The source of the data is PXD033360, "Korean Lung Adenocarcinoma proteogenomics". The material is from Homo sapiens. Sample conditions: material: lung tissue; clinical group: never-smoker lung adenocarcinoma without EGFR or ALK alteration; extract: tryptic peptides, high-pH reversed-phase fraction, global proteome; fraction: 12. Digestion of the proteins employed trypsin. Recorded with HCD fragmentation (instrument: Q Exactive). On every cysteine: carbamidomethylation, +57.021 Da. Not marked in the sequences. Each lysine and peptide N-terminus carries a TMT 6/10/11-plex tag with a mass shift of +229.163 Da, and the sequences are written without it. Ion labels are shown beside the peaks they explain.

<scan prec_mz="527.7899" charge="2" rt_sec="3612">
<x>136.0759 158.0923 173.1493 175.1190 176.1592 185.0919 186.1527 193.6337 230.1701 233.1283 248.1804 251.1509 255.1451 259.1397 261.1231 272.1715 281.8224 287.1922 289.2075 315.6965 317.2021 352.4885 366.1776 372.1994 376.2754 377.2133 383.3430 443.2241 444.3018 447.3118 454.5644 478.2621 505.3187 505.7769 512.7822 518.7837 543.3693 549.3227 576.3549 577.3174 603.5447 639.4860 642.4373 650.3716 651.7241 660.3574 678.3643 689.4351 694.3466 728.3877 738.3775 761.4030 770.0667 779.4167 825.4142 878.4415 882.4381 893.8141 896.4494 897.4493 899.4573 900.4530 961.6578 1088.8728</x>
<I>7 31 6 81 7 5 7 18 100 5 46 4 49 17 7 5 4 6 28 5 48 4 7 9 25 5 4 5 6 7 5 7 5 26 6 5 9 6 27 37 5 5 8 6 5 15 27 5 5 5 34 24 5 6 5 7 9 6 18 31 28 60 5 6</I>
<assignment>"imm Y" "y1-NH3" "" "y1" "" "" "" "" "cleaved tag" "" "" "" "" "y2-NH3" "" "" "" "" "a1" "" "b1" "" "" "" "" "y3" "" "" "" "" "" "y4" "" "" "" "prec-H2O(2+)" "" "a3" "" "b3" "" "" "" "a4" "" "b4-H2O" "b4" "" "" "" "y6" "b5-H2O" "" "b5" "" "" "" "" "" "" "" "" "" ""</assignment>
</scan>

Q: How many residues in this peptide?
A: The peptide is 7 residues long.

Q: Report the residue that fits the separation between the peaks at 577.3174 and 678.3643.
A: Subtraction gives 101.0469, which matches the residue mass of threonine (T) (101.0477).

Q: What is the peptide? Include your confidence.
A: SPYTTTR
Match confidence: 90%
Other candidates: none in contention